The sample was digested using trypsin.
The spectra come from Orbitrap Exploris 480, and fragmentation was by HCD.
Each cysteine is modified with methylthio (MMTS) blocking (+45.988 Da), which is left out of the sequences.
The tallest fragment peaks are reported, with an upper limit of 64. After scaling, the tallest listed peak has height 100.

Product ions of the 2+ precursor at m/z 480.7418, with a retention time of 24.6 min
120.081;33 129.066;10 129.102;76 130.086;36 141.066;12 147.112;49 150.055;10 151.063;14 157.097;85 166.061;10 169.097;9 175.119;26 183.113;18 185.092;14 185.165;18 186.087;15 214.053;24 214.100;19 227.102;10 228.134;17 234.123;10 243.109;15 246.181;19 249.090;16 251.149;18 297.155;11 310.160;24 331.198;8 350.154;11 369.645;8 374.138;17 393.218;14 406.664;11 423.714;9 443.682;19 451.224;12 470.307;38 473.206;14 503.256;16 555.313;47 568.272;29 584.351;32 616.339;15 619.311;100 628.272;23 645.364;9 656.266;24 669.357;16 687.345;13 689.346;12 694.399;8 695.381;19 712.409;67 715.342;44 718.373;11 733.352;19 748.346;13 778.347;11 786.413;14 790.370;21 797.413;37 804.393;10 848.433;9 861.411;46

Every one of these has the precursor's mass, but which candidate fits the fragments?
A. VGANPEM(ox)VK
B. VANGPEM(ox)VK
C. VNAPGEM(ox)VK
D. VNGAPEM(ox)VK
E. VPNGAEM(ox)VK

Candidate A, VGANPEM(ox)VK. Series b and y, matched ions: 11 for A, 8 for B, 5 for C, 7 for D and 6 for E.

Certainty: 0.99
Assigned peaks: y(1) +K = 147.112; y(2) +V = 246.181; y(3) +M(ox) = 393.218; y(5) +PE = 619.311; y(5)^2 = 310.160; y(6) +N = 733.352; y(7) +A = 804.393; y(8) +G = 861.411; b(2) +VG = 157.097; b(3) +A = 228.134; b(6) +NPE = 568.272; y(1)-NH3 = 130.086; y(5)-CH4SO = 555.313; y(6)-CH4SO = 669.357; y(6)-H2O = 715.342; y(8)-CH4SO = 797.413; a(2) = 129.102; GAN internal = 243.109; PEM(ox) internal = 374.138; PEM(ox)V internal = 473.206